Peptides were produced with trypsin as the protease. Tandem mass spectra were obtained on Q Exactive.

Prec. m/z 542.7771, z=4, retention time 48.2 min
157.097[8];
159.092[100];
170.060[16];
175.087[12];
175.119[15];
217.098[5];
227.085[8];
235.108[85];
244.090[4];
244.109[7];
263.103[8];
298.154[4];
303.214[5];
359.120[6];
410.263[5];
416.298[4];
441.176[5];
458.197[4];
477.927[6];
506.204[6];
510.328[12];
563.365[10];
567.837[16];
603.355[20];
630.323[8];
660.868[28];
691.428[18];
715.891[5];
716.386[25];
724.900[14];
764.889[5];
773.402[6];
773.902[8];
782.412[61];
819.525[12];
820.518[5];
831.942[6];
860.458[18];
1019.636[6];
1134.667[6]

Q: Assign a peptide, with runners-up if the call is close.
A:
* DFWGVDQDADSLKQFIKR (0.99)

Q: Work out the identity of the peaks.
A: 159.092 = imm(W) | 235.108 = a2+ | 782.412 = y13++ | 660.868 = y11++ | 716.386 = y12-NH3++ | 603.355 = y10++ | 691.428 = y5+ | 860.458 = y15++ | 567.837 = y9++ | 175.119 = y1+ | 724.900 = y12++ | 819.525 = y6+ | 510.328 = y8++ | 563.365 = y4+ | 773.902 = y13-NH3++ | 157.097 = GV internal | 263.103 = b2+ | 244.109 = WG internal | 1019.636 = y8+ | 1134.667 = y9+ | 831.942 = y14++ | 773.402 = y13-H2O++ | 506.204 = b4+ | 359.120 = DQD internal | 303.214 = y2+ | 410.263 = y6++ | 715.891 = y12-H2O++ | 416.298 = y3+